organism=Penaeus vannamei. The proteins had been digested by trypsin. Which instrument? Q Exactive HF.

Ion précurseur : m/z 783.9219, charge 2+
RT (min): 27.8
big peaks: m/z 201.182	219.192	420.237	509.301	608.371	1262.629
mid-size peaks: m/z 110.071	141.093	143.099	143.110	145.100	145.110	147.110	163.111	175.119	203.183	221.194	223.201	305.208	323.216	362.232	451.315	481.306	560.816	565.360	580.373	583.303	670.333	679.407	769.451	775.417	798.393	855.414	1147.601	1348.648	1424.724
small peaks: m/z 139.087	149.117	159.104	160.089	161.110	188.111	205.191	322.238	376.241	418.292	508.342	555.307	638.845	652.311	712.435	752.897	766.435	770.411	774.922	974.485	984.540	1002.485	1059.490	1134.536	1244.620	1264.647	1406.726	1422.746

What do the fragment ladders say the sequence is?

For precursor m/z 783.9219 and charge 2+: neutral mass 1565.829 Da.

Here is the y series, read from the C-terminus and starting from water plus a proton (19.018):
y1 451.315: +432.297 = K(+304.21)
y2 508.342: +57.027 = G
y3 565.360: +57.018 = G
y4 712.435: +147.075 = F
y5 769.451: +57.016 = G
y7 984.540: +215.089 = a gap that could be N + T, or Q + S
y8 1147.601: +163.061 = Y
Last y ion to whole peptide (MH+): 419.24 = D with the terminal +304.21

For the b series, read from the N-terminus and start from a proton (1.007):
b1 420.237: +419.230 = D with the terminal +304.21
b2 583.303: +163.066 = Y
b3 670.333: +87.030 = S
b4 798.393: +128.060 = Q
b5 855.414: +57.021 = G
b6 1002.485: +147.071 = F
b7 1059.490: +57.005 = G
Difference between MH+ less water and the last b ion: 489.34 = a gap that could be G + K(+304.21)

Spectrum assigned to (+304.21)-DYSQGFGGK(+304.21) (calc. 1565.830 Da).

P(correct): 99%
Annotation:
* 420.24 = b1
* 451.32 = y1
* 508.34 = y2
* 555.31 = a2
* 565.36 = y3
* 583.30 = b2
* 670.33 = b3
* 712.44 = y4
* 769.45 = y5
* 774.92 = p-H2O^2+
* 775.42 = p-NH3^2+
* 798.39 = b4
* 855.41 = b5
* 974.49 = a6
* 984.54 = y7
* 1002.49 = b6
* 1059.49 = b7
* 1147.60 = y8